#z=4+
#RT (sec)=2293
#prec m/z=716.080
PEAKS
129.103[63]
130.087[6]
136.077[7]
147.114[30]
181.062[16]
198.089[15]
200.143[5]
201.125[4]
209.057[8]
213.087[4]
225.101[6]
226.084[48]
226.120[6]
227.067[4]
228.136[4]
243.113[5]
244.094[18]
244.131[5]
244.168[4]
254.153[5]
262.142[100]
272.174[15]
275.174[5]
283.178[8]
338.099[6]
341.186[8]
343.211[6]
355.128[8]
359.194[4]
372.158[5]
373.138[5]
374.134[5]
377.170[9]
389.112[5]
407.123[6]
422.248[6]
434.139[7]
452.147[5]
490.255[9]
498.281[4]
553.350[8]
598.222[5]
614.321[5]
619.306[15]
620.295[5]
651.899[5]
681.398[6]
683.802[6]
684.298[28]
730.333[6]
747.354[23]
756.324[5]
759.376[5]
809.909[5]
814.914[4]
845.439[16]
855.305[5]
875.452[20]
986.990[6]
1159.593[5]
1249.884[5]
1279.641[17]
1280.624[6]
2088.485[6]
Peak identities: y1 +K at 147.114, y2 +D at 262.142, y3 +D at 377.170, y4 +L at 490.255, y6 +QE at 747.354, y7 +K at 875.452, y10 +GNL at 1159.593, y13²⁺ +EQT at 759.376, b2 +Q[Deamidated]N at 244.094, b3 +E at 373.138, y1-H2O at 129.103, y1-NH3 at 130.087, y2-H2O at 244.131, y6-NH3 at 730.333, y14-NH3²⁺ at 814.914, b2-H2O at 226.084, b2-NH3 at 227.067, b3-H2O at 355.128, int. NL-CO at 200.143, int. NL at 228.136
Putative peptide: Q[Deamidated]NENEEENLDKEQTGNLKQELDDK
Estimated probability: 55%
Competing matches: QN[Deamidated]ENEEENLDKEQTGNLKQELDDK (25%); QNENEEEN[Deamidated]LDKEQTGNLKQELDDK (5%); QNEN[Deamidated]EEENLDKEQTGNLKQELDDK (5%)
Organism: Homo sapiens
Measured neutral mass: 2860.291 Da

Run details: Source species: Homo sapiens. Protease used: trypsin. Fragmentation was done with HCD.